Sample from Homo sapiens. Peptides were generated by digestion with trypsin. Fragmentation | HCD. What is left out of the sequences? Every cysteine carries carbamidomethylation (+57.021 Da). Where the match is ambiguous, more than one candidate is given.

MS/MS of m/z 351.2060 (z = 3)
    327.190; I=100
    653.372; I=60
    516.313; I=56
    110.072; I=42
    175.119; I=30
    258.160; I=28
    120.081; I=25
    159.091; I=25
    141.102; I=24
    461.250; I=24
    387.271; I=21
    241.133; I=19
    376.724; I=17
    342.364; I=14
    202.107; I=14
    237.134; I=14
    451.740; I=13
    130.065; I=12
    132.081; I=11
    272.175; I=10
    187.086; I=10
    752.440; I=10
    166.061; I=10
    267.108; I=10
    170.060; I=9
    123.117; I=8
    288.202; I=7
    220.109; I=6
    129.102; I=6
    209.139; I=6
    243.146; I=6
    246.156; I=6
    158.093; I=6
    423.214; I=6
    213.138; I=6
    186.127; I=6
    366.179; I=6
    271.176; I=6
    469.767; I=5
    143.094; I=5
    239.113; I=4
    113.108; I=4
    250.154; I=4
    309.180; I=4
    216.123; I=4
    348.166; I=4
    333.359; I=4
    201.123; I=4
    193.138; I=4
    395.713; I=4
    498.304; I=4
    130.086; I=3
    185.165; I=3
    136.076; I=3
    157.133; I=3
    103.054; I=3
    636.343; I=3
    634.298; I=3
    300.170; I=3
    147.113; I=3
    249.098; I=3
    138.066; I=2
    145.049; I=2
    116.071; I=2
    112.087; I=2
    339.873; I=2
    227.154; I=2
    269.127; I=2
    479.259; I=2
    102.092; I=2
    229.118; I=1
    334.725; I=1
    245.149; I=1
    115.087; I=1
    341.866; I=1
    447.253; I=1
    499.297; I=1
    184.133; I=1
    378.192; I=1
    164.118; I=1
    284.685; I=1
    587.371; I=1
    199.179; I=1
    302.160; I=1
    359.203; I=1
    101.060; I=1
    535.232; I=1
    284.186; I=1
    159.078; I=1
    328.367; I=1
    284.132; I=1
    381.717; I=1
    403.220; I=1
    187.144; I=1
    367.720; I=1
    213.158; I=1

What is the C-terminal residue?
That is arginine (R).

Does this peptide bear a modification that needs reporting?
No, none.

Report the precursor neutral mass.
The neutral mass is 1050.596 Da, from (m/z − 1.00728) × 3.

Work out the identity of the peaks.
y5^2 (327.190), y5 (653.372), y4 (516.313), immonium H (110.072), y1 (175.119), immonium W (159.091), y7-NH3^2 (461.250), y3 (387.271), y6^2 (376.724), internal VH (237.134), a2 (272.175), y6 (752.440), internal HE (267.108), y2 (288.202), internal VH-CO (209.139), y1-NH3 (158.093), internal WVH (423.214), internal VHE (366.179), y2-NH3 (271.176), y7^2 (469.767), internal HE-CO (239.113), internal VHE-H2O (348.166), internal EV-CO (201.123), y4-H2O (498.304), internal VL-CO (185.165), y5-NH3 (636.343), b2 (300.170), internal HE-H2O (249.098), immonium R-NH3 (112.087), internal HEVL (479.259), internal EV (229.118), y6-H2O^2 (367.720), internal VL (213.158)

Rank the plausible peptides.
LWVHEVLR (99%)

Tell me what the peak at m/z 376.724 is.
Ion: y6^2. m/z: 376.724. Corresponds to the last 6 residues (VHEVLR), charge 2+.

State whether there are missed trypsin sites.
No.